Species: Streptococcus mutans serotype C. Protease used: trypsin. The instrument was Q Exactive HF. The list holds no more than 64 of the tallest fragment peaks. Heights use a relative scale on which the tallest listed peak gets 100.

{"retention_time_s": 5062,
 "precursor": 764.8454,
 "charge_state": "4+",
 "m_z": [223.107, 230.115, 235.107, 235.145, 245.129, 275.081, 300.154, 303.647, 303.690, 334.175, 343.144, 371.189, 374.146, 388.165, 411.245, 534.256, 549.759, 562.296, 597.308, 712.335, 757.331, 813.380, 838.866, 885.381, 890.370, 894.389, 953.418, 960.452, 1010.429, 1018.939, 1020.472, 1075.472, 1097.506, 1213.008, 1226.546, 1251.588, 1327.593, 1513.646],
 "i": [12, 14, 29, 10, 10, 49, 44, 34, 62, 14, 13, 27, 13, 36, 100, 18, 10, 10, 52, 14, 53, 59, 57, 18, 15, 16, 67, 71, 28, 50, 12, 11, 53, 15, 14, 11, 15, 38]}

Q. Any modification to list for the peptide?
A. Yes, the following: carbamidomethylation on C7.

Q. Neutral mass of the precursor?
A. The calculation (m/z − 1.00728) × 4 returns 3055.352 Da.

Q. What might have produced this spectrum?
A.
1. AEVAYVC(cam)NIMTQYGETEHFTDADHVR (high, 99%)

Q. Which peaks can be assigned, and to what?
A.
ion	m/z
AY internal	235.107
IM internal	245.129
C(cam)N internal	275.081
b3	300.154
VAY internal	334.175
b4	371.189
VC(cam)N internal	374.146
C(cam)NI internal	388.165
y3	411.245
b5	534.256
y5	597.308
y6	712.335
y13^2	757.331
y7	813.380
y14^2	838.866
b8-NH3	890.370
y15-NH3^2	894.389
y16^2	953.418
y8	960.452
y17-NH3^2	1010.429
y17^2	1018.939
b9	1020.472
y18^2	1075.472
y9	1097.506
y10	1226.546
y11	1327.593
y13	1513.646

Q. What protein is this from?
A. Putative gluconeogenesis factor (IGS65_001805, A0AAX1K403), residues 215 to 240.

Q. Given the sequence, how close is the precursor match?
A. The calculated m/z comes out at 764.8433, for an error of +2.8 ppm.